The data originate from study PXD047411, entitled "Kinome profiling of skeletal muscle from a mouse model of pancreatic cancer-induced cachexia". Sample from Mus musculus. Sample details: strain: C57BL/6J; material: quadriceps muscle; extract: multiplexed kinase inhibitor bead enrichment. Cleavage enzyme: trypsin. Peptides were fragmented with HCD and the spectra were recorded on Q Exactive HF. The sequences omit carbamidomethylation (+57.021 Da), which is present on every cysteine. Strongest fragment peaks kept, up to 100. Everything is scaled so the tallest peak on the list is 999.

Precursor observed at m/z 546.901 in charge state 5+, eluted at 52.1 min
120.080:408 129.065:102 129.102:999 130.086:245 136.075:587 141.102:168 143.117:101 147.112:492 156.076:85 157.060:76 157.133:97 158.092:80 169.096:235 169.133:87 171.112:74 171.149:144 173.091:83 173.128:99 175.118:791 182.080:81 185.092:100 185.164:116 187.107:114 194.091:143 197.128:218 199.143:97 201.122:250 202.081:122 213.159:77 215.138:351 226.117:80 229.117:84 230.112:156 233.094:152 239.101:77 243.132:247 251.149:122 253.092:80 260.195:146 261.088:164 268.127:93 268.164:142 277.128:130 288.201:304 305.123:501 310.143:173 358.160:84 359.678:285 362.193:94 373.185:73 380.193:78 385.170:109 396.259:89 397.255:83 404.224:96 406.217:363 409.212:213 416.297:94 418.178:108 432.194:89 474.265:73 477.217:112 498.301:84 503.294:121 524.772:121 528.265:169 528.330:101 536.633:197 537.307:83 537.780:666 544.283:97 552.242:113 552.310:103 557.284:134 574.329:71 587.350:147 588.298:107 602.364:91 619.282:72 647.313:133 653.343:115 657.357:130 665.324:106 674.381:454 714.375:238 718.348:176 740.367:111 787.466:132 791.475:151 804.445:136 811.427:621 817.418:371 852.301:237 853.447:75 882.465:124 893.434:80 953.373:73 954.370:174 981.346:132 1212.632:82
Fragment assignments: {"147.112": "y1", "260.195": "y2", "397.255": "y3", "498.301": "y4", "714.375": "y6", "811.427": "y7", "406.217": "y7 2+", "882.465": "y8", "169.096": "b2", "385.170": "b4", "619.282": "b6", "310.143": "b6 2+", "718.348": "b7", "359.678": "b7 2+", "817.418": "b8", "409.212": "b8 2+", "557.284": "b11 2+", "1212.632": "b12", "804.445": "b16 2+", "536.633": "b16 3+", "574.329": "b17 3+", "129.102": "y1-H2O", "130.086": "y1-NH3", "141.102": "a2", "268.164": "int(PAV)", "396.259": "int(AVKP)", "552.242": "int(PSETH)", "665.324": "int(PSETHI)"}
First choice: PASEPHVVPQAVKPAVIQAPSETHIK
Estimated confidence: high
Close rivals: none
Calculated mass: 2729.4864 Da | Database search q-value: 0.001 | Organism: Mus musculus